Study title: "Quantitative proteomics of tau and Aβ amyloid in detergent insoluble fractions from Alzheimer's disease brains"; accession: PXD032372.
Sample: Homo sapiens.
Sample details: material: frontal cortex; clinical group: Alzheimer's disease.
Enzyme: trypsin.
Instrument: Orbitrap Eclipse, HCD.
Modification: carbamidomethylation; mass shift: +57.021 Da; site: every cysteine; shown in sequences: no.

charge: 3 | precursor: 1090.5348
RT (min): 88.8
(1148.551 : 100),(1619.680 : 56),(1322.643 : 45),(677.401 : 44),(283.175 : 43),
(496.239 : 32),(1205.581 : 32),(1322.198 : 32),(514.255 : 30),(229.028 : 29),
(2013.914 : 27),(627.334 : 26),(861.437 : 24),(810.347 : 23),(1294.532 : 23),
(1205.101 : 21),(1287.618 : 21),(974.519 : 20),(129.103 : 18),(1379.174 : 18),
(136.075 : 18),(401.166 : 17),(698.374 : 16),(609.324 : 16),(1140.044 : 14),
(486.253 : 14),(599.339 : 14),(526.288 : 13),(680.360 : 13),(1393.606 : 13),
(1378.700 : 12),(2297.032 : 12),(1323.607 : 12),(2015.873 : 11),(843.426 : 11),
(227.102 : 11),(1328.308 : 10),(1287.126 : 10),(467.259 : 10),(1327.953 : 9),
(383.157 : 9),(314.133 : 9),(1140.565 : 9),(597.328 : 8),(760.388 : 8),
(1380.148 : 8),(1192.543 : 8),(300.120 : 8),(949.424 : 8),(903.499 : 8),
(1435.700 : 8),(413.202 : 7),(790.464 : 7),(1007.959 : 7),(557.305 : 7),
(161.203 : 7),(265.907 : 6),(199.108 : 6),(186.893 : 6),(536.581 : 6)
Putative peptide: TPDSLIAYIPGKPSPIPEVSEESEEEEQAK
Assignment confidence: 90%
Also possible: none close
Modified residues: none
Formula: C143H225N33O54
Calculated mass: 3268.5875 Da
Matched intensity: 65%
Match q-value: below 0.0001
Species: Homo sapiens
Measured neutral mass: 3268.583 Da
Stretches of unproven order: T1-P2, P10-K12, P13-I16, P17-E18, S20-E22, S23-K30
Peak identities:
  1148.551 y21^2
  1619.680 y14
  283.175 PGK internal
  496.239 b5-18
  514.255 b5
  2013.914 y18
  627.334 b6
  861.437 b8
  810.347 y14^2
  1294.532 y11
  1205.101 y22^2
  974.519 b9
  129.103 y1-18
  136.075 imm. Y
  401.166 b4
  698.374 b7
  609.324 b6-18
  1140.044 y21-17^2
  486.253 a5
  599.339 a6
  526.288 PDSLI internal
  680.360 b7-18
  1393.606 y12
  1378.700 y25^2
  843.426 b8-18
  227.102 PE internal
  467.259 PGKPS internal
  383.157 b4-18
  314.133 b3
  597.328 PDSLIA internal
  300.120 PDS internal
  949.424 y8
  413.202 PDSL internal
  199.108 b2